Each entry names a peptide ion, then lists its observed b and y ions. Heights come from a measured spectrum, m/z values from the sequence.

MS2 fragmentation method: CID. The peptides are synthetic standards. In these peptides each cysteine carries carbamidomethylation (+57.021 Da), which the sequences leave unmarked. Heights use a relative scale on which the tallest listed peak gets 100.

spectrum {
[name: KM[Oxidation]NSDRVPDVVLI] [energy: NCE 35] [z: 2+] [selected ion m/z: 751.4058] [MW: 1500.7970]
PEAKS
[245.186,2] [y(2)]
[276.138,1] [b(2)]
[344.254,1] [y(3)]
[390.181,1] [b(3)]
[424.208,1] [b(7)^2+]
[443.323,1] [y(4)]
[477.213,1] [b(4)]
[513.303,1] [y(9)^2+]
[530.248,9] [b(9)^2+]
[558.350,1] [y(5)]
[579.782,21] [b(10)^2+]
[592.240,4] [b(5)]
[613.841,2] [y(11)^2+]
[629.316,63] [b(11)^2+]
[655.403,6] [y(6)]
[685.858,100] [b(12)^2+]
[687.358,4] [y(12)^2+]
[754.471,1] [y(7)]
[847.409,10] [b(7)]
[910.572,6] [y(8)]
[944.462,1] [b(8)]
[1025.599,1] [y(9)]
[1059.489,6] [b(9)]
[1112.631,1] [y(10)]
[1158.557,3] [b(10)]
[1226.674,3] [y(11)]
[1257.626,5] [b(11)]
[1370.710,1] [b(12)]
[1373.709,3] [y(12)]
}

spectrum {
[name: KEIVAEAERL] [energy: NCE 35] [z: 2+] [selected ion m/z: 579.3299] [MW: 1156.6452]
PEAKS
[258.145,17] [b(2)]
[271.171,2] [b(5)^2+]
[288.203,10] [y(2)]
[309.166,1] [y(5)^2+]
[344.685,1] [y(6)^2+]
[371.211,19] [b(7)^2+]
[371.229,19] [b(3)]
[394.219,1] [y(7)^2+]
[417.246,7] [y(3)]
[435.732,1] [b(8)^2+]
[470.297,28] [b(4)]
[488.283,30] [y(4)]
[513.783,34] [b(9)^2+]
[515.282,2] [y(9)^2+]
[541.334,14] [b(5)]
[617.325,39] [y(5)]
[670.377,14] [b(6)]
[688.362,100] [y(6)]
[741.414,5] [b(7)]
[787.431,82] [y(7)]
[870.457,6] [b(8)]
[900.515,80] [y(8)]
[1026.558,1] [b(9)]
[1029.557,72] [y(9)]
}

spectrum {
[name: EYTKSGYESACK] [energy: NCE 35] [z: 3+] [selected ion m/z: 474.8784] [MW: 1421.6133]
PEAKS
[147.113,2] [y(1)]
[233.110,13] [y(4)^2+]
[261.632,1] [b(4)^2+]
[293.113,6] [b(2)]
[297.631,19] [y(5)^2+]
[307.143,8] [y(2)]
[333.658,1] [b(6)^2+]
[378.181,29] [y(3)]
[379.163,17] [y(6)^2+]
[394.161,1] [b(3)]
[407.674,2] [y(7)^2+]
[451.190,35] [y(8)^2+]
[465.213,100] [y(4)]
[515.237,25] [y(9)^2+]
[523.227,1] [b(9)^2+]
[558.746,1] [b(10)^2+]
[565.761,24] [y(10)^2+]
[594.255,48] [y(5)]
[609.288,1] [b(5)]
[638.761,1] [b(11)^2+]
[647.293,2] [y(11)^2+]
[666.309,3] [b(6)]
[757.319,3] [y(6)]
[814.340,1] [y(7)]
[901.372,1] [y(8)]
}

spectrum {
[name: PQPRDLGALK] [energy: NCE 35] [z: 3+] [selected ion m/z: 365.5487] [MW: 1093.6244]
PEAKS
[147.113,4] [y(1)]
[194.631,1] [y(4)^2+]
[226.119,26] [b(2)]
[240.140,1] [b(4)^2+]
[251.173,1] [y(5)^2+]
[260.197,1] [y(2)]
[297.653,4] [b(5)^2+]
[308.687,1] [y(6)^2+]
[331.234,1] [y(3)]
[354.195,2] [b(6)^2+]
[382.706,1] [b(7)^2+]
[386.737,1] [y(7)^2+]
[388.255,1] [y(4)]
[418.225,7] [b(8)^2+]
[435.264,100] [y(8)^2+]
[474.767,5] [b(9)^2+]
[479.272,1] [b(4)]
[499.293,11] [y(9)^2+]
[501.340,4] [y(5)]
[594.299,1] [b(5)]
[616.366,1] [y(6)]
[707.383,1] [b(6)]
[764.405,1] [b(7)]
[772.468,1] [y(7)]
[835.442,3] [b(8)]
}

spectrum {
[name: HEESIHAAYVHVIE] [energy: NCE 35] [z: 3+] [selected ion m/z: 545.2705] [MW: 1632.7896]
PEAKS
[242.095,13] [b(4)^2+]
[249.140,11] [y(4)^2+]
[261.145,25] [y(2)]
[267.109,11] [b(2)]
[360.213,10] [y(3)]
[367.167,39] [b(6)^2+]
[380.205,10] [y(6)^2+]
[396.151,6] [b(3)]
[402.685,20] [b(7)^2+]
[438.204,21] [b(8)^2+]
[483.183,14] [b(4)]
[519.736,31] [b(9)^2+]
[519.772,31] [y(9)^2+]
[569.270,37] [b(10)^2+]
[576.314,12] [y(10)^2+]
[596.267,15] [b(5)]
[596.340,15] [y(5)]
[637.799,82] [b(11)^2+]
[684.351,33] [y(12)^2+]
[687.333,100] [b(12)^2+]
[733.326,21] [b(6)]
[743.875,99] [b(13)^2+]
[748.873,11] [y(13)^2+]
[759.404,10] [y(6)]
[804.363,9] [b(7)]
[830.441,16] [y(7)]
[875.401,4] [b(8)]
[901.478,12] [y(8)]
[1038.464,2] [b(9)]
[1038.537,2] [y(9)]
[1137.532,7] [b(10)]
}

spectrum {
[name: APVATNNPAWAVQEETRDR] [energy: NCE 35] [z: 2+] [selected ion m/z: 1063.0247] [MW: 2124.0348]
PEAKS
[339.203,3] [b(4)]
[440.250,4] [b(5)]
[446.247,2] [y(3)]
[547.295,11] [y(4)]
[552.276,7] [y(9)^2+]
[554.293,7] [b(6)]
[645.315,2] [y(10)^2+]
[668.336,10] [b(7)]
[676.337,13] [y(5)]
[729.360,23] [y(12)^2+]
[765.389,4] [b(8)]
[786.382,19] [y(13)^2+]
[805.380,2] [y(6)]
[836.426,9] [b(9)]
[843.403,8] [y(14)^2+]
[893.927,11] [y(15)^2+]
[918.455,1] [b(17)^2+]
[929.446,54] [y(16)^2+]
[933.438,7] [y(7)]
[978.980,49] [y(17)^2+]
[1022.505,17] [b(10)]
[1027.506,16] [y(18)^2+]
[1032.507,39] [y(8)]
[1093.542,6] [b(11)]
[1103.544,8] [y(9)]
[1192.611,10] [b(12)]
[1289.623,8] [y(10)]
[1320.670,5] [b(13)]
[1360.660,3] [y(11)]
[1449.712,6] [b(14)]
[1457.713,18] [y(12)]
[1571.756,4] [y(13)]
[1578.755,8] [b(15)]
[1679.802,1] [b(16)]
[1685.799,2] [y(14)]
[1786.847,1] [y(15)]
[1835.903,7] [b(17)]
[1857.884,1] [y(16)]
[1950.930,100] [b(18)]
[1956.952,1] [y(17)]
}